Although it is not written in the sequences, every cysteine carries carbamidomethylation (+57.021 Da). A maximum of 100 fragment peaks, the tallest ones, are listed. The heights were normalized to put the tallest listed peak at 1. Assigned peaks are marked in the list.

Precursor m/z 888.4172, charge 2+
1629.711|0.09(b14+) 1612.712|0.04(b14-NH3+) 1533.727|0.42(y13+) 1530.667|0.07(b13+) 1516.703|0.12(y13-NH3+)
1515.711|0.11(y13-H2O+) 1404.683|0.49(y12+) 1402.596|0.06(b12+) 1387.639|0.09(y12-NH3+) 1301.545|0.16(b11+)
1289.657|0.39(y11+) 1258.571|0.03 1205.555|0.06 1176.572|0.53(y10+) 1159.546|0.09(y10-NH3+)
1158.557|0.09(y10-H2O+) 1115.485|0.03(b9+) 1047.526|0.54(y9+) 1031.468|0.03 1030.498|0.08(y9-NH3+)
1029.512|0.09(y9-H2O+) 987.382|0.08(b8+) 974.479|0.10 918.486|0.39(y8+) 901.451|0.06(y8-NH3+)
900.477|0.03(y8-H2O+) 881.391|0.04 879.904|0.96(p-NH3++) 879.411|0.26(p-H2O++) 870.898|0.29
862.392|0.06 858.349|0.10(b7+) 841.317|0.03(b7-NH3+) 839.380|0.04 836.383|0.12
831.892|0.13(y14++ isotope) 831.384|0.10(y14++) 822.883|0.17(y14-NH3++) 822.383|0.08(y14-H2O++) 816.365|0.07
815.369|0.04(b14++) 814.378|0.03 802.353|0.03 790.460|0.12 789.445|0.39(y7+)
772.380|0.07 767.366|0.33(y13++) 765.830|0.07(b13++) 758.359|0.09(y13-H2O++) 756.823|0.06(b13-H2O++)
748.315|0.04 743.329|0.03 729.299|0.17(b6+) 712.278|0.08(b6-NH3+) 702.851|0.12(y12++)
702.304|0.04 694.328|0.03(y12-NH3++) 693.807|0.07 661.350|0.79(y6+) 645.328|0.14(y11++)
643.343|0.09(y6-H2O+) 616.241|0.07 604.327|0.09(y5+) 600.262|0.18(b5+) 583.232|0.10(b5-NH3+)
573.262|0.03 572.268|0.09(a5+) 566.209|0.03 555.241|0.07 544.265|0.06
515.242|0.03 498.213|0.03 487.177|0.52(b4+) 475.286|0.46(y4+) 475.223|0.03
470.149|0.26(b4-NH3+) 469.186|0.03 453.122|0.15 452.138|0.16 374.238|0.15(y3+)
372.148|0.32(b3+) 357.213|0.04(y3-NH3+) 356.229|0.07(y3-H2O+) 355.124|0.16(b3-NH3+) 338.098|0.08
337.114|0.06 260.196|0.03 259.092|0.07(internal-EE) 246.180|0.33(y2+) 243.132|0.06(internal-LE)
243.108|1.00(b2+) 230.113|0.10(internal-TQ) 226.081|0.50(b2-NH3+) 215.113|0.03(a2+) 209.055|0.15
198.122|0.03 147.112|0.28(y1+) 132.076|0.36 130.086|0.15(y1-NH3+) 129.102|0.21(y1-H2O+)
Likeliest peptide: NQEDLEEEKGETQVK (firm)
PTMs: none
Calculated monoisotopic mass: 1774.8221 Da
Mass error: -1.3 ppm
Backbone bonds with an ion: 14 of 14
Observed mass: 1774.820 Da

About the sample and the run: The sample derives from Homo sapiens. Sample details: strain: K562; treatment: none (nuclear proteome); extract: nuclear extract, FASP digest; method: label-free, SAX fractionation; fraction: SAX pH 4. Fragmentation was done with HCD.